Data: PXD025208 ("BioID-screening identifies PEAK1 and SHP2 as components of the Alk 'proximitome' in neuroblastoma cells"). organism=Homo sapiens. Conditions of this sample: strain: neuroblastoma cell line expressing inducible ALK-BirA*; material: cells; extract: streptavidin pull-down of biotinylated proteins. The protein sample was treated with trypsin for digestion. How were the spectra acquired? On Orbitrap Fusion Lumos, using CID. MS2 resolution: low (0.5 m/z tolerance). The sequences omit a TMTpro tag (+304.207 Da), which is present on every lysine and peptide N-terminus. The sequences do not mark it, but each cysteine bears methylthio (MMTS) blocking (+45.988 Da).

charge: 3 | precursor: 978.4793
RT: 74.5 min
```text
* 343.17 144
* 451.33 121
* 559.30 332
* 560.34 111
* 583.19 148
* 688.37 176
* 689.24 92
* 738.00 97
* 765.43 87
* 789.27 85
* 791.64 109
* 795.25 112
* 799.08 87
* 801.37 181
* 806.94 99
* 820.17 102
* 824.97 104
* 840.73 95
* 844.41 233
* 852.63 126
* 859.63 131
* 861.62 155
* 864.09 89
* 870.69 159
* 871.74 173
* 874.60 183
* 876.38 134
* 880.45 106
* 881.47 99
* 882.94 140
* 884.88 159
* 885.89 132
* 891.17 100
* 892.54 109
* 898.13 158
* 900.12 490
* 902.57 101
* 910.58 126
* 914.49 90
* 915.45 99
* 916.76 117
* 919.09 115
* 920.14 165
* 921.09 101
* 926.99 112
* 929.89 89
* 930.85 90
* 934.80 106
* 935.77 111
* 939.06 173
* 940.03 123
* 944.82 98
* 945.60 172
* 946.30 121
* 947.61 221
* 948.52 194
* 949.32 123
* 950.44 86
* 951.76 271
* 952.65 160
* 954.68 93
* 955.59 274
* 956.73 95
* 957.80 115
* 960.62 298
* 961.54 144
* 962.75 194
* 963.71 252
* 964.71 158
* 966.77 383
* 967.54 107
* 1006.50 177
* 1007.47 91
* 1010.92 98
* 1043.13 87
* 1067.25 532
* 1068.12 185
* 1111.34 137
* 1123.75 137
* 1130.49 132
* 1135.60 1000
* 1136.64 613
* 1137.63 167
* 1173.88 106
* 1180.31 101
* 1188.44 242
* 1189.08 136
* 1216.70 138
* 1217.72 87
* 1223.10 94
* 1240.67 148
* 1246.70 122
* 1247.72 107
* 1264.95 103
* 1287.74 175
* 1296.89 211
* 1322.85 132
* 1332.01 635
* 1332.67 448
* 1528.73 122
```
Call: LDSEADAEPQDLESTNLLESEAPR - probable
Modifications: only the fixed ones; Formula: C116[13C]7H198N30[15N]2O50; Calculated mass: 2932.4110 Da; Share of listed intensity explained: 33%; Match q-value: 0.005; Protein match: E3 ubiquitin-protein ligase TRIM47 (TRIM47, Q96LD4); Position in protein: 397-420; Measured neutral mass: 2932.416 Da; Residues whose order the peaks leave open: L1-A7, P9-E13, S14-N16, S20-E21, P23-R24
Interpreted peaks: 343.17 is y3 | 559.30 is y5 | 688.37 is y6 | 801.37 is y7 | 914.49 is y8 | 1216.70 is y11 | 900.12 is y16^2+ | 1006.50 is b7 | 1135.60 is b8 | 859.63 is b13^2+ | 1067.25 is b17^2+ | 1123.75 is b18^2+ | 1332.01 is b22^2+ | 1332.67 is a10 | 560.34 is y5 13C | 689.24 is y6 13C | 1007.47 is b7 13C | 1136.64 is b8 13C | 1217.72 is y11 13C